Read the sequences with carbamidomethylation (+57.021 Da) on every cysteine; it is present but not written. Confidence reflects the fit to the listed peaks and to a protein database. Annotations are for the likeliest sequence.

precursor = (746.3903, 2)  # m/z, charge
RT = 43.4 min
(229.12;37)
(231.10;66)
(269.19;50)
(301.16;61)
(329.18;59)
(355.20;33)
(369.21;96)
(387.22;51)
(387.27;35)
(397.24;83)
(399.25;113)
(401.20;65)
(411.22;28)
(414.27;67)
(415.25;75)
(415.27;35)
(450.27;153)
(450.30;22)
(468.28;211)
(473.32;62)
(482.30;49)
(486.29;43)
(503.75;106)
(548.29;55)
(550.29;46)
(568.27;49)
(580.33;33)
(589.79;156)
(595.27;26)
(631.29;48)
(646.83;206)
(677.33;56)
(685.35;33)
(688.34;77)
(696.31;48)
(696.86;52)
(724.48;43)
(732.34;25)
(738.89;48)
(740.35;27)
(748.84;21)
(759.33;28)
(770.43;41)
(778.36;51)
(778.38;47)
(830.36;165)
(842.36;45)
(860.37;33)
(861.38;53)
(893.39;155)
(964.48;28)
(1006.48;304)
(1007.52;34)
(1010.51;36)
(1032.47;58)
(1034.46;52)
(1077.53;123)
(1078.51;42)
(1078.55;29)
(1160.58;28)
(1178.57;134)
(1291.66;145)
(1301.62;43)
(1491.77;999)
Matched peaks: b4-H2O 397.24 | internal TALD 401.20 | y3 411.22 | b4 415.25 | b5-H2O 468.28 | b5 486.29 | y8++ 503.75 | y4 548.29 | y10++ 589.79 | y5 677.33 | y12-NH3++ 688.34 | y12++ 696.86 | y6 778.38 | y7 893.39 | y8 1006.48 | y9 1077.53 | y10-H2O 1160.58 | y10 1178.57 | y11 1291.66 | precursor 1491.77
Rank 1: VTITALDTEHYTK
Assignment confidence: 99%
PTMs: none
Chemical formula: C66H106N16O23
Calculated monoisotopic mass: 1490.7617 Da
Matched intensity: 55%
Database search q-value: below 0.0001
Stretches of unproven order: Y11-K13

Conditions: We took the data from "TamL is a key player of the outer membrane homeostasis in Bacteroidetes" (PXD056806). Derived from Flavobacterium johnsoniae. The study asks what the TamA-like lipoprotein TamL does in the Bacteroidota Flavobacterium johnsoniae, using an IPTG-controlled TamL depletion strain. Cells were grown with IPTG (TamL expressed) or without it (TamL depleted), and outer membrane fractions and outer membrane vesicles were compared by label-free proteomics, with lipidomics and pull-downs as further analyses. Sample details: medium: CYE medium. Peptides were produced with trypsin as the protease. Spectra were acquired on timsTOF Pro.